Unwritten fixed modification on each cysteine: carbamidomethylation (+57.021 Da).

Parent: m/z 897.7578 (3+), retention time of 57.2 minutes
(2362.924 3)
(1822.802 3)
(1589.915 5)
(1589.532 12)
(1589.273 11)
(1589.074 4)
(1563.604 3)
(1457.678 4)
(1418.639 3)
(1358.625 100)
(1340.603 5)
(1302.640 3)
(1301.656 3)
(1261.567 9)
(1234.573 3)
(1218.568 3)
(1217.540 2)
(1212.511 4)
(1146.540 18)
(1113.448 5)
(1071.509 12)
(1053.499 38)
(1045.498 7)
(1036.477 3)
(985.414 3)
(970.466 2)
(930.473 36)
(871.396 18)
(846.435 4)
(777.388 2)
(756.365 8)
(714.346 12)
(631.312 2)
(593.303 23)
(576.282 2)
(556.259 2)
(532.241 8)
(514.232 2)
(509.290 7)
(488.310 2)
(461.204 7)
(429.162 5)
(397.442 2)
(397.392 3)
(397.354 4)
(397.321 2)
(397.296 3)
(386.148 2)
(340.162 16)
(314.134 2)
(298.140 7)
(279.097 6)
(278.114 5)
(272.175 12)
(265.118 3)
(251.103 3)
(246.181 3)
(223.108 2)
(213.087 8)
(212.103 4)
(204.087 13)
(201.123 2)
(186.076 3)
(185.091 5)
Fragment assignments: 246.181 is y2 | 488.310 is y4 | 930.473 is y8 | 1045.498 is y9 | 1146.540 is y10 | 1261.567 is y11 | 1358.625 is y12 | 1457.678 is y13 | 212.103 is b2 | 340.162 is b3 | 593.303 is b6 | 756.365 is b7 | 871.396 is b8 | 970.466 is b9 | 1071.509 is b10 | 1234.573 is b11 | 1340.603 is y12-H2O | 576.282 is b6-NH3 | 1053.499 is b10-H2O | 1217.540 is b11-NH3 | 185.091 is internal PD-CO | 201.123 is internal VT | 213.087 is internal PD | 251.103 is internal YD-CO | 265.118 is internal TY | 279.097 is internal YD | 314.134 is internal PDT | 386.148 is internal PCQ | 429.162 is internal PDTD | 532.241 is internal PGVYD | 631.312 is internal PGVYDV
Likeliest peptide: PNQPGVYDVTYVPDTDGPCQIEVK
Posterior probability: 0.99
Modifications: only the fixed ones
Error: -0.7 ppm
Bond coverage: 15 of 23
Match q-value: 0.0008
Measured neutral mass: 2690.252 Da
Stretches of unproven order: P1-N2, P4-V6, G17-Q20, I21-E22, V23-K24

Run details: The sample derives from Schistosoma mansoni. Experimental condition: material: esophageal fragment; time: adult, 45 days after mouse infection. Enzyme: trypsin.